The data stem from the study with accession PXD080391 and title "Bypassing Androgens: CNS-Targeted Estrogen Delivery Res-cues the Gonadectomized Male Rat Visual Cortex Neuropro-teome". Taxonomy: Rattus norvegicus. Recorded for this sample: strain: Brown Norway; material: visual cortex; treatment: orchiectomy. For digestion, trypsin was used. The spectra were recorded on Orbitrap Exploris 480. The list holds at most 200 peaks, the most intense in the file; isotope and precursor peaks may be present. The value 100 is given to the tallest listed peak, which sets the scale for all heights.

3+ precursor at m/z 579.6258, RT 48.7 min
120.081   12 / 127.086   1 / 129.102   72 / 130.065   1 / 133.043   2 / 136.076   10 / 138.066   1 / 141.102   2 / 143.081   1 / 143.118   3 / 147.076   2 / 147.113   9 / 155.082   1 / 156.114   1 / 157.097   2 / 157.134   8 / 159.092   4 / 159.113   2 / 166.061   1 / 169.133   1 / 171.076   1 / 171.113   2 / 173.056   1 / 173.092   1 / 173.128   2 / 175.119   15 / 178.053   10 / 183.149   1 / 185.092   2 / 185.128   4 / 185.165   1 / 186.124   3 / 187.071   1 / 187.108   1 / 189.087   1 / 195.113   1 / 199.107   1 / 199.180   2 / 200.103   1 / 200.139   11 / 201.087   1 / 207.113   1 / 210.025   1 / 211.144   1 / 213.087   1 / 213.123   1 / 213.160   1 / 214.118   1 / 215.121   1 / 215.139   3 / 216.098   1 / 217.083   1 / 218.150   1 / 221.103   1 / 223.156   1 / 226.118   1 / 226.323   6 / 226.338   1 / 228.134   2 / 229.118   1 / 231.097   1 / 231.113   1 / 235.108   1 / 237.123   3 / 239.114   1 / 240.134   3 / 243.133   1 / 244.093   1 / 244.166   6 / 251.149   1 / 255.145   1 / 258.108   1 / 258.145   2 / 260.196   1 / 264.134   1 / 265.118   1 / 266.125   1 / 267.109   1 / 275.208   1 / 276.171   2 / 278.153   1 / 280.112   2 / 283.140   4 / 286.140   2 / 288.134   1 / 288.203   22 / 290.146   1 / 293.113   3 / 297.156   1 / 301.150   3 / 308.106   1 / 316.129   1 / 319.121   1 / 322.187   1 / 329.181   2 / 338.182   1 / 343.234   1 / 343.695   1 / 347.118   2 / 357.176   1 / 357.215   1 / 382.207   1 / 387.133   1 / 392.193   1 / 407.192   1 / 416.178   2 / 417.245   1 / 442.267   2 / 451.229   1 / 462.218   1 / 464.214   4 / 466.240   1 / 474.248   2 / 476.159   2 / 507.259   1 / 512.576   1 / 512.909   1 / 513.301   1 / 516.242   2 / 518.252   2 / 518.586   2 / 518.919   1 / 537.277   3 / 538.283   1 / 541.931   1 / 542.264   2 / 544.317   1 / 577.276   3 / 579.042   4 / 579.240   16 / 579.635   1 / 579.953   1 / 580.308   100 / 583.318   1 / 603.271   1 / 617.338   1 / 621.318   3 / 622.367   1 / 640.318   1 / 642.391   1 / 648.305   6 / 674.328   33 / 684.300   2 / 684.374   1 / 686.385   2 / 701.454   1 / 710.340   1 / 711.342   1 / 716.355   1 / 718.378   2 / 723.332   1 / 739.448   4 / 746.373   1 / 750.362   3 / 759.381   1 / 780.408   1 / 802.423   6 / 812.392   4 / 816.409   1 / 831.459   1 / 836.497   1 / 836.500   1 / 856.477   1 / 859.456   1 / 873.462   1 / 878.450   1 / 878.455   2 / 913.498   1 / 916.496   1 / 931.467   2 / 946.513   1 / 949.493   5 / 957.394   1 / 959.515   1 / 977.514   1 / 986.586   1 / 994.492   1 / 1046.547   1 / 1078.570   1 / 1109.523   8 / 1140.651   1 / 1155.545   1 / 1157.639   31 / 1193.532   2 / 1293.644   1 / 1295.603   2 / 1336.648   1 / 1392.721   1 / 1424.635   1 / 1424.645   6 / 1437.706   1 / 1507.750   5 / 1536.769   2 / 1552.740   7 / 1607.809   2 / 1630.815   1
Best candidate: LAKEWC[Carbamidomethyl]FKPC[Carbamidomethyl]EIR (confidence 0.99)
Modified residues: carbamidomethylation on C6 and carbamidomethylation on C10; Molecular formula: C78H121N21O20S2; Monoisotopic mass: 1735.8538 Da; Precursor mass error: +1.0 ppm; Share of listed intensity explained: 25%; Backbone bonds with an ion: 12 of 12; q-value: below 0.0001; Source protein: Guanine deaminase (Gda, Q9WTT6); Position in protein: 54-66; Organism: Rattus norvegicus; Observed mass: 1735.856 Da; Order taken from the database: none
Peak identities:
m/z 175.12: y1
m/z 288.20: y2
m/z 417.25: y3
m/z 577.28: y4
m/z 674.33: y5
m/z 802.42: y6
m/z 949.49: y7
m/z 1109.52: y8
m/z 1295.60: y9
m/z 648.31: y9++
m/z 1424.65: y10
m/z 1552.74: y11
m/z 518.25: y11+++
m/z 812.39: y12++
m/z 541.93: y12+++
m/z 185.13: b2
m/z 442.27: b4
m/z 466.24: y7-H2O++
m/z 213.12: b4-NH3++
m/z 157.13: a2
m/z 329.18: int(AKE)
m/z 387.13: int(PC[Carbamidomethyl]E)
m/z 476.16: int(EWC[Carbamidomethyl])
m/z 120.08: imm. F
m/z 133.04: imm. C(cam)
m/z 159.09: imm. W
m/z 518.59: y11+++ iso1
m/z 518.92: y11+++ iso2
m/z 542.26: y12+++ iso1